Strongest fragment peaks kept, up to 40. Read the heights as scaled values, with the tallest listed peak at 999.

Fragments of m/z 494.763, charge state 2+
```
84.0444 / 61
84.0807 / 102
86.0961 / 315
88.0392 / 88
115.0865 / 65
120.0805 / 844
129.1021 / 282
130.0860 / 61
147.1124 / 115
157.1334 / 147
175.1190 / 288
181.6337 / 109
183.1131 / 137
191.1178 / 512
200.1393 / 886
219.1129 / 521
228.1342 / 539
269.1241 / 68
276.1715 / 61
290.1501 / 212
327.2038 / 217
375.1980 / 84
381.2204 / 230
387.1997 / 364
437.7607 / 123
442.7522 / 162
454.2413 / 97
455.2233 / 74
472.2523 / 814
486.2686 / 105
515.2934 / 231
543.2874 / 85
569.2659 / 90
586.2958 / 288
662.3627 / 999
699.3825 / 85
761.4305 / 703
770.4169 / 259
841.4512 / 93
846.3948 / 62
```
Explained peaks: 84.0807: immonium K-NH3 | 86.0961: immonium L/I | 120.0805: immonium F | 129.1021: y1-H2O | 130.0860: y1-NH3 | 147.1124: y1 | 191.1178: a2 | 200.1393: int. IN-CO | 219.1129: b2 | 228.1342: int. IN | 269.1241: int. NPG | 290.1501: b3 | 375.1980: y4 | 455.2233: y5-NH3 | 472.2523: y5 | 569.2659: y6-NH3 | 586.2958: y6 | 699.3825: y7 | 770.4169: y8 | 841.4512: y9
Interpretation: FAAINPGNGK (near certain, 99%)
Mods: none | Calculated monoisotopic mass: 987.5138 Da | Intensity explained: 59% | Bonds covered: 7 of 9 | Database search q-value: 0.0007

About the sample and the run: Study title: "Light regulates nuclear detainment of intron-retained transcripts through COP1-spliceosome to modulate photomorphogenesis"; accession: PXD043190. The sample was prepared from Arabidopsis thaliana. Protein cleavage by trypsin. Precursors were fragmented using HCD; instrument: Orbitrap Fusion.